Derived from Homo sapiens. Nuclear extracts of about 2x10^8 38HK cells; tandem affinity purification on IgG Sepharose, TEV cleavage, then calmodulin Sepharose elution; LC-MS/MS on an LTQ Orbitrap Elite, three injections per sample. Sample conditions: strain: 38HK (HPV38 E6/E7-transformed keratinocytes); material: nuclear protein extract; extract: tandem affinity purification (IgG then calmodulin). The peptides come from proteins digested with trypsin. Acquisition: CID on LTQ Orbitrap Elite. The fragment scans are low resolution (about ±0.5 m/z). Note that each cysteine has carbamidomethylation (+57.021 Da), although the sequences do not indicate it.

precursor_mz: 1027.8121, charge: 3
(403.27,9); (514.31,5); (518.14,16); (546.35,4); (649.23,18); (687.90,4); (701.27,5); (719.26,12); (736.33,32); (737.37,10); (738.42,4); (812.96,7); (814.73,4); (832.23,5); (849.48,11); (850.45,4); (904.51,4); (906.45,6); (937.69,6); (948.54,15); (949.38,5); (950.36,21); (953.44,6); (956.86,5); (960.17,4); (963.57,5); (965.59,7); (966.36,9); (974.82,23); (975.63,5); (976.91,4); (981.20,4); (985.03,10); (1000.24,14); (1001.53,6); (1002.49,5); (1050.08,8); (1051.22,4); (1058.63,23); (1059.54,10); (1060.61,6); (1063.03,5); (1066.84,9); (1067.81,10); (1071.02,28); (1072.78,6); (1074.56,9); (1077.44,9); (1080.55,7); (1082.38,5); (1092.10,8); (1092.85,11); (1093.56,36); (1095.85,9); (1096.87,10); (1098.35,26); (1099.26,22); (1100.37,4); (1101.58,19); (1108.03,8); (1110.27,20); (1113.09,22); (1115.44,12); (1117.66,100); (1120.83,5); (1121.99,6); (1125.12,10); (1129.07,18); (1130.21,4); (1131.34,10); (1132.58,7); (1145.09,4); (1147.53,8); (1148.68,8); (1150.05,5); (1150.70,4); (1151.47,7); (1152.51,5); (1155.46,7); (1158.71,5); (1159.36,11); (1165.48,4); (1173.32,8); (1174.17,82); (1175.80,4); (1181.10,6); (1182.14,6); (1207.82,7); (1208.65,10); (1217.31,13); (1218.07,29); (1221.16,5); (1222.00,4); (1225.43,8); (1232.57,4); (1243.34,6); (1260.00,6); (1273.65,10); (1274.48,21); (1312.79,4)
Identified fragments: no assignments
Ranked matches: no peptide assigned
Observed mass: 3080.414 Da